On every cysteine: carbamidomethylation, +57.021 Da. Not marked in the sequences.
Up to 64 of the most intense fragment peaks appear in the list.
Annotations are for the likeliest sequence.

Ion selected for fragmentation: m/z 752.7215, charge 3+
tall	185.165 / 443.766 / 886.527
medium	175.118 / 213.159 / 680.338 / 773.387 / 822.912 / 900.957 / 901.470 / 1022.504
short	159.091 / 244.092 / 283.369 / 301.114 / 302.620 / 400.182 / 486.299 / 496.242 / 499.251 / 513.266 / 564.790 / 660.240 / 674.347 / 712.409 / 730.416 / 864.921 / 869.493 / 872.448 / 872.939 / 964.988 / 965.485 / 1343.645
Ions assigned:
m/z 159.09: W immonium
m/z 175.12: y1
m/z 185.17: a2
m/z 213.16: b2
m/z 244.09: internal-DQ
m/z 301.11: internal-DQG
m/z 400.18: internal-VDQG
m/z 443.77: y7++
m/z 486.30: y4
m/z 496.24: b5-NH3
m/z 513.27: b5
m/z 680.34: y11++
m/z 712.41: internal-PRFPTI
m/z 773.39: y12++
m/z 822.91: y13++
m/z 869.49: y7-NH3
m/z 872.45: y14++
m/z 886.53: y7
m/z 900.96: y15++
m/z 964.99: y16++
m/z 965.49: y16++ isotope
m/z 1022.50: y17++
Potential peptides:
1. LVDQGVVWGWDDPRFPTIR | 99%
Mods: none
Formula: C105H154N28O28
Calculated mass: 2255.1487 Da
Error: -2.7 ppm
Bond coverage: 10 of 18
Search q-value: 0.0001
Protein match: glutamate--tRNA ligase (ASPBRDRAFT_157151, A0A1L9UCD9)
Position in protein: 452-470
Taxon: Aspergillus brasiliensis
Neutral mass: 2255.143 Da
Residues the ladder does not order: L1-V2, G9-D12, P13-F15, P16-I18

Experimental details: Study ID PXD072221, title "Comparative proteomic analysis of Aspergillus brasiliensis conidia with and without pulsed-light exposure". The specimen is from Aspergillus brasiliensis CBS 101740. The sample: strain: CBS 101740; material: conidia; treatment: untreated control; dose: 0 J/cm2. The digestion used trypsin. Measured on Q Exactive HF.